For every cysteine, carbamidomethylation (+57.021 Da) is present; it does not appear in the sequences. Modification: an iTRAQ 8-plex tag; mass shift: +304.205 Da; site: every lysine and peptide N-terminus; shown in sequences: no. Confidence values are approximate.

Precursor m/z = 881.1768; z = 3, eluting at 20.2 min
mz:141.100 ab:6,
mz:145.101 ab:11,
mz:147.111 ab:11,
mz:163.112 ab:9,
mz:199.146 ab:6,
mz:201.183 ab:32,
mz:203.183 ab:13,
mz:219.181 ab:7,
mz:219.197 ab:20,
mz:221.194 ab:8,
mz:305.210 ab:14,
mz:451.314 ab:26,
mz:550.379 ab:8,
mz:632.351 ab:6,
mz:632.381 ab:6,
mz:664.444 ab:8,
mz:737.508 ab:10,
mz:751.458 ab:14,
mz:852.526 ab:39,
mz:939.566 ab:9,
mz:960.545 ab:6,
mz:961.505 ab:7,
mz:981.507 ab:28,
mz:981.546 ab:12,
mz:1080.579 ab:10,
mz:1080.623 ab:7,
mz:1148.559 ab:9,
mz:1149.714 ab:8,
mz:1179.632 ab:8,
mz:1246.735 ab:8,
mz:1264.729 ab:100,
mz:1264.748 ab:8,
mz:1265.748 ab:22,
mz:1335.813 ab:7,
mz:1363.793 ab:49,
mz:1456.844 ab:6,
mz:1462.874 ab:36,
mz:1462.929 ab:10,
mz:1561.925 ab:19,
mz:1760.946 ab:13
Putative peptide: KDSPLDVVVVN[+0.9840]DSGGVK (confidence 95%)
Mass error: -0.6 ppm
Bond coverage: 12 of 16
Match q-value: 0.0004
Residues the ladder does not order: P4-L5, N11-D12, S13-G15
Labelled peaks: b6 1264.729, b7 1363.793, b2 852.526, b8 1462.874, y7 981.507, y1 451.314, b9 1561.925, y5 751.458, whole tag 305.210, y8 1080.579, b1 737.508, b3 939.566, b6-H2O 1246.735, y9 1179.632, b5 1149.714, y2 550.379

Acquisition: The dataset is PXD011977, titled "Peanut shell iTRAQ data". The biological source of the sample is Arachis hypogaea. Recorded for this sample: run type: fraction series; material: shell; extract: high-pH reversed-phase peptide fraction; itraq channels: mixed treatment conditions. Proteins were digested with trypsin. The spectra were recorded on TripleTOF 5600.